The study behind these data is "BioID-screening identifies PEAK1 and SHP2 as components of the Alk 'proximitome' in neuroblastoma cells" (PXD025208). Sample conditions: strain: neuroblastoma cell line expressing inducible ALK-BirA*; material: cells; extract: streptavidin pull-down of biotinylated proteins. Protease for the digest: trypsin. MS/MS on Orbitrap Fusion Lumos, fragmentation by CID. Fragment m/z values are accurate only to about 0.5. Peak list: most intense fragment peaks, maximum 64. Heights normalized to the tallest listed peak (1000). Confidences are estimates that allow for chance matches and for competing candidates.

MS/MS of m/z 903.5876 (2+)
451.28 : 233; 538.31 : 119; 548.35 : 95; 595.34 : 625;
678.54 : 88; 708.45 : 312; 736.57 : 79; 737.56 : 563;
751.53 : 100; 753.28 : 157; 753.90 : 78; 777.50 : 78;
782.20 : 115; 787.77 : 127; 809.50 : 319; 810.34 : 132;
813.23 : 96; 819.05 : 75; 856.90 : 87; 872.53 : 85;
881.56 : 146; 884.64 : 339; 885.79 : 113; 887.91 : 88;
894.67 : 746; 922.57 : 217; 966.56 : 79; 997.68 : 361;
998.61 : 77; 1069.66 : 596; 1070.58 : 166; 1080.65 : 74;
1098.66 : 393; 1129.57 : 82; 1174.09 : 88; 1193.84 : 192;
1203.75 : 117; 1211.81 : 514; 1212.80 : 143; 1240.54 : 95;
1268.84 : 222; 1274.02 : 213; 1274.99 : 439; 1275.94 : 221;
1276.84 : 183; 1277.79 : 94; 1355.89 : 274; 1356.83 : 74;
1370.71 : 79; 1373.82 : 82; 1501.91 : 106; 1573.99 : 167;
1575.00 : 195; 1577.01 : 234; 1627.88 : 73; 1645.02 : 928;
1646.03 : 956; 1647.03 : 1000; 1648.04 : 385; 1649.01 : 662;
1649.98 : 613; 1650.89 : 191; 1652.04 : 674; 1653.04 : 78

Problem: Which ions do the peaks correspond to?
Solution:
451.28 → y(1) +K[+304.2071]
538.31 → y(2) +S
595.34 → y(3) +G
708.45 → y(4) +L
809.50 → y(5) +T
922.57 → y(6) +L
1069.66 → y(7) +F
737.56 → b(1) +[+304.2071]-K[+304.2071]
884.64 → b(2) +F
997.68 → b(3) +L
1098.66 → b(4) +T
1211.81 → b(5) +L
1268.84 → b(6) +G
1355.89 → b(7) +S
678.54 → b(7)^2
1080.65 → b(4)-H2O
1193.84 → b(5)-H2O
894.67 → p-H2O^2
810.34 → y(5) M+1
885.79 → b(2) M+1
998.61 → b(3) M+1
1070.58 → y(7) M+1
1212.80 → b(5) M+1
1356.83 → b(7) M+1

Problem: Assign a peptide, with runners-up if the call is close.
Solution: {"[+304.2071]-K[+304.2071]FLTLGSK[+304.2071]": 0.99}

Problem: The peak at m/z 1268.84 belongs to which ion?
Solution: m/z 1268.84: b(6), the first 6 residues (KFLTLG), charge 1+.

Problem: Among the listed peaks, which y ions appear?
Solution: y1, y2, y3, y4, y5, y6 and y7.

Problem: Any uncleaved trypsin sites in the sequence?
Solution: Yes, 1; the enzyme did not cut after K1.

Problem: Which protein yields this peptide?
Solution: Band 4.1-like protein 2 (EPB41L2, O43491), residues 507 to 514; it is shared, with other genes numbering 1.